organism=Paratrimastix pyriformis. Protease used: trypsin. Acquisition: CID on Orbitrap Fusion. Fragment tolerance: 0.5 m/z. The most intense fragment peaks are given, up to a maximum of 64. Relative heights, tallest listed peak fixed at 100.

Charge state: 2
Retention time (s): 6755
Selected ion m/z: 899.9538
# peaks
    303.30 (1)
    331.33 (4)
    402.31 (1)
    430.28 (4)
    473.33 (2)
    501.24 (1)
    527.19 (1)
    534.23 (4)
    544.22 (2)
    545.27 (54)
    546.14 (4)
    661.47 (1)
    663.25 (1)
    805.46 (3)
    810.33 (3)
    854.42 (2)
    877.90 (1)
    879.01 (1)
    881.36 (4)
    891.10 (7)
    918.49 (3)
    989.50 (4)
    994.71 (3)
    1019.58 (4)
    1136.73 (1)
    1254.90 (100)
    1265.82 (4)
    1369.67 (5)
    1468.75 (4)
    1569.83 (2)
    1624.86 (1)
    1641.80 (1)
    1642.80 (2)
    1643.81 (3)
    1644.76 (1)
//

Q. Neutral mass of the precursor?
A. The m/z less the proton mass (1.00728), all multiplied by 2, is 1797.893 Da.

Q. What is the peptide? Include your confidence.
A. [TMT6plex]-TVDPYLAFEC[Carbamidomethyl]AGAR
Certainty: 99%
Lower-ranked matches: none in contention

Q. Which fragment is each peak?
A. 534.23 [y(5)], 663.25 [y(6)], 810.33 [y(7)], 881.36 [y(8)], 1369.67 [y(12)], 331.33 [b(1)], 430.28 [b(2)], 545.27 [b(3)], 805.46 [b(5)], 918.49 [b(6)], 989.50 [b(7)], 1265.82 [b(9)], 1624.86 [b(13)], 402.31 [a(2)], 891.10 [parent-18^2], 546.14 [b(3)+i]

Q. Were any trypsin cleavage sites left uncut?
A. Missed sites: 0.